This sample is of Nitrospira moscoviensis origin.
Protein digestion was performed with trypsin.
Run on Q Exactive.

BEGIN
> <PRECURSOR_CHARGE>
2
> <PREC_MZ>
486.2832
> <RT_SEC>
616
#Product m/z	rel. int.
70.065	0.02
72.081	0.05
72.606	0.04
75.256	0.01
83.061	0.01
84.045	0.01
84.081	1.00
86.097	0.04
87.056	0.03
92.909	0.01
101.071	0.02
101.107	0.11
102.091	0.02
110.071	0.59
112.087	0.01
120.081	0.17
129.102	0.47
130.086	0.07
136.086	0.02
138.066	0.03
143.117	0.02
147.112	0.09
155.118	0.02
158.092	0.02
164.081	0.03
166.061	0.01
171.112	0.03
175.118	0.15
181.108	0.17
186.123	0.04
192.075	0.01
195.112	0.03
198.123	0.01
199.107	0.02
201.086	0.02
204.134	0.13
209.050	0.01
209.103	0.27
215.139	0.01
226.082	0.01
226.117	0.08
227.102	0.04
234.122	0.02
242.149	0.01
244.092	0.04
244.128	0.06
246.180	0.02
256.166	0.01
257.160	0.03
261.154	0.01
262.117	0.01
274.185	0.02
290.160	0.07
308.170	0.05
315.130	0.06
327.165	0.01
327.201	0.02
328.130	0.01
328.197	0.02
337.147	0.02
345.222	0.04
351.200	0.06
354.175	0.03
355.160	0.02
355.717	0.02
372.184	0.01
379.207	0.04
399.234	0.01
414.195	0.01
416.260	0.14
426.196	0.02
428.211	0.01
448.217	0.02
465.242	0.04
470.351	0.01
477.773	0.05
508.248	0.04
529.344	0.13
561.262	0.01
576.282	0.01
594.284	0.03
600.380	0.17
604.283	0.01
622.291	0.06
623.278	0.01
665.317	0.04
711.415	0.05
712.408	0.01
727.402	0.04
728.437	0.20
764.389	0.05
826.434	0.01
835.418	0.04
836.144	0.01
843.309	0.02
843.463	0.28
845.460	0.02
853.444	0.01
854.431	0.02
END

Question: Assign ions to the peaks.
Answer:
175.118	y1
274.185	y2
345.222	y3
416.260	y4
529.344	y5
600.380	y6
728.437	y7
843.463	y8
244.128	b2
372.184	b3
158.092	y1-NH3
257.160	y2-NH3
328.197	y3-NH3
711.415	y7-NH3
826.434	y8-NH3
226.117	b2-H2O
227.102	b2-NH3
354.175	b3-H2O
355.160	b3-NH3
426.196	b4-NH3
101.107	a1
477.773	precursor-NH3^2+
242.149	AAV internal
256.166	ALA internal
315.130	DQA internal
327.201	ALAA internal
428.211	DQAL internal
72.081	immonium V
84.045	immonium Q-NH3
84.081	immonium K-NH3
86.097	immonium L/I
101.071	immonium Q
112.087	immonium R-NH3

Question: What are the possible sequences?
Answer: KDQALAAVR
Posterior probability: 99%
Likely interfering peptide: HAVAENFGK (2+, m/z 486.75): y1 147.112, y2 204.134, b2 209.103, b3 308.170, y3 351.200, b4 379.207, y4 465.242, b5 508.248, y5 594.284, b6 622.291, y6 665.317, y7 764.389